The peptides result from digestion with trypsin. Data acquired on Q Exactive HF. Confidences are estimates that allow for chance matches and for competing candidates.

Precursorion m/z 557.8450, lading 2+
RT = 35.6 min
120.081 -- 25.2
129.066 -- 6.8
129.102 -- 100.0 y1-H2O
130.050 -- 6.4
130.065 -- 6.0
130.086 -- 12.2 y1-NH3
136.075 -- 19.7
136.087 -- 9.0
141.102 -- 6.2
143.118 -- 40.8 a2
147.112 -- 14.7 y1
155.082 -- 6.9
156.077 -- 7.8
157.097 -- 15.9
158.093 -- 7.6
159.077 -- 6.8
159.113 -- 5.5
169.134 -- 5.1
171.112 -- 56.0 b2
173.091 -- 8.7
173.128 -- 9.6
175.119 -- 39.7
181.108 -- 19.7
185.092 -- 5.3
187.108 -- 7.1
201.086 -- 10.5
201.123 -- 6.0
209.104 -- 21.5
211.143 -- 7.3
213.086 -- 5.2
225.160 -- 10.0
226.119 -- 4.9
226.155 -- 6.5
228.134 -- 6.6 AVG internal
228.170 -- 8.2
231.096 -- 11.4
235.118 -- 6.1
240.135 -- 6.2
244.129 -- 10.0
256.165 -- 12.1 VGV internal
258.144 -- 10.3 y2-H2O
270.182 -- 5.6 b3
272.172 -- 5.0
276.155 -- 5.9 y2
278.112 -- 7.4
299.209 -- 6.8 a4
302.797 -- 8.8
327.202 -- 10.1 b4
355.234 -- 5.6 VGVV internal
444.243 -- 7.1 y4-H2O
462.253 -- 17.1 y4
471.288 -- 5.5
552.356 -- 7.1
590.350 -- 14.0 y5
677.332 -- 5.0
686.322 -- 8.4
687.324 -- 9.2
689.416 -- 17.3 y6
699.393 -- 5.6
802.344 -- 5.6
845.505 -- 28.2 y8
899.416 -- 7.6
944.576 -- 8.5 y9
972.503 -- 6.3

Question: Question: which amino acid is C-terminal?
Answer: Residue: lysine (K).

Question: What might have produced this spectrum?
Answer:
* VAVGVVKSVEK 99%

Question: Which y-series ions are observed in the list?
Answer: y1, y2, y4, y5, y6, y8 and y9.

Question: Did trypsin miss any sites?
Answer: Missed cleavage count: 1; located after K7.

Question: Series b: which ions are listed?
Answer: b2, b3 and b4.

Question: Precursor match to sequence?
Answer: The calculated m/z equals 557.8452; accordingly, the error equals -0.3 ppm.